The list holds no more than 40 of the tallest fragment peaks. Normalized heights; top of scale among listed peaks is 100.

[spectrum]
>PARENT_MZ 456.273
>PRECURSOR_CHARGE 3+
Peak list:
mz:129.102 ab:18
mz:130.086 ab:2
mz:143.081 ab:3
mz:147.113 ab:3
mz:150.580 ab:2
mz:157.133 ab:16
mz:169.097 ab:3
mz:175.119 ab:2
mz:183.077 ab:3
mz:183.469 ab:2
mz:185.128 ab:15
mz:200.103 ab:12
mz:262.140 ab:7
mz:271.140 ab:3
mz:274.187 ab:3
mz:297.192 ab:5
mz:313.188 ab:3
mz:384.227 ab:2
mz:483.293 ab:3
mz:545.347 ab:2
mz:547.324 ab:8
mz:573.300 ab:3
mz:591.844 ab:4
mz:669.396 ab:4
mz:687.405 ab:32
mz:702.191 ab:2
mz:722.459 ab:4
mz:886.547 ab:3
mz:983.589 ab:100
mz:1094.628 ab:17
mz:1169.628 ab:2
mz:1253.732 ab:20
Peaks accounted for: y1 +K at 147.113, y2 +D at 262.140, y6 at 687.405, y8 +AK at 886.547, y9 +P at 983.589, y11++ +AQ at 591.844, y12 +A at 1253.732, b2 +LA at 185.128, b4 +AQ at 384.227, y1-H2O at 129.102, y1-NH3 at 130.086, y6-H2O at 669.396, y9-H2O++ at 483.293, y10-NH3 at 1094.628, y10-H2O++ at 547.324, a2 at 157.133, internal AA at 143.081, internal PA at 169.097, internal AQ at 200.103, internal AAQ at 271.140, internal PAK at 297.192, internal KPS at 313.188
Sequences that fit:
1. LAAQPAKPSKIDK: 0.99
PTMs: none; Chemical formula: C61H107N17O18; Theoretical neutral mass: 1365.7980 Da; Matched intensity: 92%; Bonds covered: 7 of 12; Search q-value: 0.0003; From protein: Exportin-5 (LOC113501866, A0A7E5WEY1); Residues: 1188-1200; Precursor neutral mass: 1365.797 Da; Order taken from the database: A3-Q4, A6-K7, P8-I11

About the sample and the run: Species listed for the study: Spodoptera frugiperda and Trichoplusia ni. Cleavage enzyme: trypsin. Fragment m/z values are singly charged equivalents where a charge could be assigned, and as recorded otherwise.